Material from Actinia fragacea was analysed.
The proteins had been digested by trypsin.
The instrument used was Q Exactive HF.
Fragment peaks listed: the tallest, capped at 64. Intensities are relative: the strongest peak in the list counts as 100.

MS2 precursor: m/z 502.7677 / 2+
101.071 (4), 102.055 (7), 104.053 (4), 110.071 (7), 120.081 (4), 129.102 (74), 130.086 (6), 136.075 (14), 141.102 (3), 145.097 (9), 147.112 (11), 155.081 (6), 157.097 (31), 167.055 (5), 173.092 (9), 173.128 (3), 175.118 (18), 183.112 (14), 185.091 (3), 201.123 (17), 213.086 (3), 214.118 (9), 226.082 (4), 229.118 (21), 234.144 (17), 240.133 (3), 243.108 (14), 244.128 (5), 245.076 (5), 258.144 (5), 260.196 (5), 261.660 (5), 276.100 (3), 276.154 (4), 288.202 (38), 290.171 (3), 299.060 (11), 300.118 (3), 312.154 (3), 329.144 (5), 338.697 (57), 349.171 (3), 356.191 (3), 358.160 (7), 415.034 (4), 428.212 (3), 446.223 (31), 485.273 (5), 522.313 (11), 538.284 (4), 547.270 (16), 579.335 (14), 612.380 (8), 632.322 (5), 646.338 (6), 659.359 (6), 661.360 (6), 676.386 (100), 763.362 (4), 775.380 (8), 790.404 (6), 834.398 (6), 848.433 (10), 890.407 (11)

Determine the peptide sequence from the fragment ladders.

The 2+ precursor ion, m/z 502.7677, has neutral mass 1003.521 Da.

y ions, from the C-terminus, starting at water plus a proton (19.018):
y1 175.118: +156.100 = R
y2 288.202: +113.084 = L/I
y4 522.313: +234.111 = perhaps A + Y, or F + S, or H + P (order unknown)
y5 579.335: +57.022 = G
y6 676.386: +97.051 = P
y8 848.433: +172.047 = perhaps D + G (order unknown)
From the last y ion up to MH+: 156.10 = perhaps R, or G + V (order unknown)

The b series goes from the N-terminus, and its starting value is a proton (1.007):
b(n) 157.097: +156.090 = perhaps R, or G + V (order unknown)
b(n) 214.118: +57.021 = G
b(n) 329.144: +115.026 = D

Partial sequence: [gap 156.090]GDPG[gap 234.111]LR. Each L may be isoleucine.

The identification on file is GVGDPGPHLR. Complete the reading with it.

156.090 Da is GV, whose residues add up to 156.090.
234.111 Da is PH, whose residues add up to 234.112.
The peptide's calculated mass is 1003.520 Da.

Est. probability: 99%
Fragment assignments: [(110.071, "imm(H)"), (129.102, "a2"), (155.081, "int PG"), (157.097, "b2"), (175.118, "y1"), (185.091, "int DP-CO"), (213.086, "int DP"), (214.118, "b3"), (288.202, "y2"), (290.171, "y5++"), (329.144, "b4"), (338.697, "y6++"), (522.313, "y4"), (579.335, "y5"), (659.359, "y6-NH3"), (676.386, "y6"), (848.433, "y8")]
Further peaks fit a co-eluting peptide: TAAMAVADEK/2 at m/z 503.75, with y1 147.112, b2 173.092, b3 244.128, y2 276.154, y6 632.322, y7 763.362, y8 834.398